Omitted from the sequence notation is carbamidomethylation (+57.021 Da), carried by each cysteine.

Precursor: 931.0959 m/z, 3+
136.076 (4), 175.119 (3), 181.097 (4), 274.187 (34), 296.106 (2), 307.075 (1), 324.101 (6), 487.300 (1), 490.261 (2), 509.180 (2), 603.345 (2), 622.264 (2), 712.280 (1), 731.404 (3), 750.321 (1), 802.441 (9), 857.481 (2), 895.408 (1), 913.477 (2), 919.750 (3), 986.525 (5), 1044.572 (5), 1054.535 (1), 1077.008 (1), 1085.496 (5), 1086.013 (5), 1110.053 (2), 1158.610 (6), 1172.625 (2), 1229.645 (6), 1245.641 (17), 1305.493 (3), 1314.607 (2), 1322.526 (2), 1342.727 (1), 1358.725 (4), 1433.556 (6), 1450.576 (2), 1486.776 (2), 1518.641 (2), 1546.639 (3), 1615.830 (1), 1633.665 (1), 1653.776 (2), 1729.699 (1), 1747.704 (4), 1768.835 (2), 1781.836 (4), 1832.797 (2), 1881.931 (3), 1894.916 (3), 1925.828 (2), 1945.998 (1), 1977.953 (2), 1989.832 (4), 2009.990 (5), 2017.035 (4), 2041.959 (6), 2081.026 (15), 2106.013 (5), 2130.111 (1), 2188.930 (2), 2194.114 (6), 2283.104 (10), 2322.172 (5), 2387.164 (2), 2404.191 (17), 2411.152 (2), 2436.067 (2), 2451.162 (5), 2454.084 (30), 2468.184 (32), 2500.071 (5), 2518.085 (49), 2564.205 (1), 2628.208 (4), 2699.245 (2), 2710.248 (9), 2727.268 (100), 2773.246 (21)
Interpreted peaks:
mz,ion
175.119,y1
274.187,y2
490.261,y4
603.345,y5
731.404,y6
802.441,y7
1044.572,y9
1158.610,y10
1245.641,y11
1358.725,y12
1486.776,y13
1653.776,y14
1781.836,y15
1894.916,y16
2041.959,y17
2283.104,y19
2411.152,y20
2468.184,y21
2628.208,y22
1314.607,y22++
324.101,b2
509.180,b4
622.264,b5
750.321,b6
1305.493,b10
1433.556,b11
1546.639,b12
1633.665,b13
1747.704,b14
1989.832,b16
2188.930,b18
2518.085,b21
913.477,y8-H2O
1977.953,y17-CH4SO
2106.013,y18-CH4SO
2404.191,y21-CH4SO
2451.162,y21-NH3
2564.205,y22-CH4SO
1729.699,b14-H2O
1925.828,b16-CH4SO
2454.084,b21-CH4SO
2500.071,b21-H2O
296.106,a2
1518.641,a12
136.076,imm. Y
Sequence: YCGQLQM(ox)IQEQISNLEAQITDVR with a calcium ion in place of two protons (+37.947 Da); the site is not settled
Confidence: probable, 90%

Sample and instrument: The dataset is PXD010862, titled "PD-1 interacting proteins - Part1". Biological source: Mus musculus. Conditions of this sample: material: CD4+ effector T cells; extract: Strep-Tactin affinity purification of PD-1 complexes. Digestion enzyme: trypsin. Analysis was carried out on Orbitrap Fusion Lumos. Peaks come from MaxQuant's processed lists, in which most multiply charged fragments are given as 1+.